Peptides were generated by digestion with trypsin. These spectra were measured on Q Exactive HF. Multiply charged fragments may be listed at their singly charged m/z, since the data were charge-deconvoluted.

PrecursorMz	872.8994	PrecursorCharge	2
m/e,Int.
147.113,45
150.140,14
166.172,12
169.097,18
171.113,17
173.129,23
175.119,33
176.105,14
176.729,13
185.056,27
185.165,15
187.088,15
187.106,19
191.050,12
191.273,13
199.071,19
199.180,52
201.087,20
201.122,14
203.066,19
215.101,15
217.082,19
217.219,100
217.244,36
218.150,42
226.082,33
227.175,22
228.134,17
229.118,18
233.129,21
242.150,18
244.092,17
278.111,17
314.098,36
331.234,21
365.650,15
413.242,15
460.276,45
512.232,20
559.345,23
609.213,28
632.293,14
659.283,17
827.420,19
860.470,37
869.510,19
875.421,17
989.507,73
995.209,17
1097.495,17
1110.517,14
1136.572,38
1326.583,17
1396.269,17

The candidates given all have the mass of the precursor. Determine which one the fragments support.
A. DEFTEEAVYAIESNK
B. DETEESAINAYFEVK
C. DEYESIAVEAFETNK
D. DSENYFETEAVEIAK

Choose D, DSENYFETEAVEIAK. Looking at matched b and y ions, we get 1 for A, 1 for B, 1 for C and 10 for D.

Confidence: 99%
Fragment matches: 147.113 is y1, 218.150 is y2, 331.234 is y3, 460.276 is y4, 559.345 is y5, 860.470 is y8, 989.507 is y9, 1136.572 is y10, 203.066 is b2, 609.213 is b5, 201.122 is y2-17, 185.056 is b2-18, 314.098 is b3-18, 413.242 is internal-AVEI